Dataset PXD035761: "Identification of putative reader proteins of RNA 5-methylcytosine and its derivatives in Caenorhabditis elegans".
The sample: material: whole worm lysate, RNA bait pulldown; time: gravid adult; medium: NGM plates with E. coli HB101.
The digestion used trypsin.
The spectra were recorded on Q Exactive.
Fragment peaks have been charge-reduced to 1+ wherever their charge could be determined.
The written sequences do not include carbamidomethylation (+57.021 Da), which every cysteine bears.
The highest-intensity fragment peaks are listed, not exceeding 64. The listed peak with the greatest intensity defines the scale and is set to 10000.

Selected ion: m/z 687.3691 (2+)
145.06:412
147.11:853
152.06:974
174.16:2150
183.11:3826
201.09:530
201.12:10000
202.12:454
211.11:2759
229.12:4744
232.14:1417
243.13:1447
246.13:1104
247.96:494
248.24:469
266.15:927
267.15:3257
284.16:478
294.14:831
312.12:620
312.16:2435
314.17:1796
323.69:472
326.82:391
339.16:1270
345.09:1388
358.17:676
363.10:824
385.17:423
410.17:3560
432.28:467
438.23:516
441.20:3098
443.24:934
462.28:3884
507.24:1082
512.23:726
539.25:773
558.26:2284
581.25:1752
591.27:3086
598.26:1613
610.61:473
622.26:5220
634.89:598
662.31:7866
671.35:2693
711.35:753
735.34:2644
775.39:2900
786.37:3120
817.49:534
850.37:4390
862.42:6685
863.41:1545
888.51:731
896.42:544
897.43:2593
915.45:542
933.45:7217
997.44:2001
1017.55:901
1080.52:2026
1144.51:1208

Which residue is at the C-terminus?
Lysine, symbol K.

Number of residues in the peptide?
Residues: 12.

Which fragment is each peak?
147.11: y1 +K; 462.28: y4 +PFA; 817.49: y7 +ELL; 888.51: y8 +A; 1017.55: y9 +E; 229.12: b2 +EV; 211.11: b2-H2O; 339.16: b3-H2O; 539.25: b5-H2O; 201.12: a2; 314.17: AEL internal

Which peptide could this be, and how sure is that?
{"EVQEAELLPFAK": 0.99}

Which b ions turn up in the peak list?
b2.

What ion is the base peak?
m/z 201.12, ion a2, the first 2 residues (EV), charge 1+, minus CO.

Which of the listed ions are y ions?
y1, y4, y7, y8 and y9.